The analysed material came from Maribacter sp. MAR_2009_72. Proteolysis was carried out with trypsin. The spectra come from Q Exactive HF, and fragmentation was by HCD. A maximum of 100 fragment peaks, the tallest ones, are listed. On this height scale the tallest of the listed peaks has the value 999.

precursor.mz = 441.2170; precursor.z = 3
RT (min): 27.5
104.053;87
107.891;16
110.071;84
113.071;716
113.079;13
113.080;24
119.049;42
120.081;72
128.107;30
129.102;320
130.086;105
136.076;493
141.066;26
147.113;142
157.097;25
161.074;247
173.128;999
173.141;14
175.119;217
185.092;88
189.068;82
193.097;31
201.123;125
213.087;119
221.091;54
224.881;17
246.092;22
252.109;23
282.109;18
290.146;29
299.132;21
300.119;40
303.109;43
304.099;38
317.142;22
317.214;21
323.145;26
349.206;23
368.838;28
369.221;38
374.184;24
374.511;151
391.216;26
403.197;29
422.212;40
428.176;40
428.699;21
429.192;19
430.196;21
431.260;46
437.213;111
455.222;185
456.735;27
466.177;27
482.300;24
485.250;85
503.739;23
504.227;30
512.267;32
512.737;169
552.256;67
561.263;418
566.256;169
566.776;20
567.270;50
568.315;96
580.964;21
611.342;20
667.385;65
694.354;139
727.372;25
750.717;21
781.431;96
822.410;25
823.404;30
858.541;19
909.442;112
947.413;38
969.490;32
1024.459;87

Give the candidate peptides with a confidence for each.
SLPDSQKEFDR, almost certain

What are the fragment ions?
a2 at 173.13, y9²⁺ at 561.26, y1 at 175.12, y7²⁺ at 455.22, y8²⁺ at 512.74, y4 at 566.26, y9³⁺ at 374.51, y5 at 694.35, b2 at 201.12, int(PD) at 213.09, y7 at 909.44, y3 at 437.21, int(PD-CO) at 185.09, y8 at 1024.46, imm. F at 120.08, y9-H2O²⁺ at 552.26, int(PDSQ) at 428.18, int(PDS) at 300.12, y8-NH3²⁺ at 504.23, y6-NH3²⁺ at 403.20, y2 at 290.15, y6 at 822.41, y8-H2O²⁺ at 503.74, int(PDS-H2O) at 282.11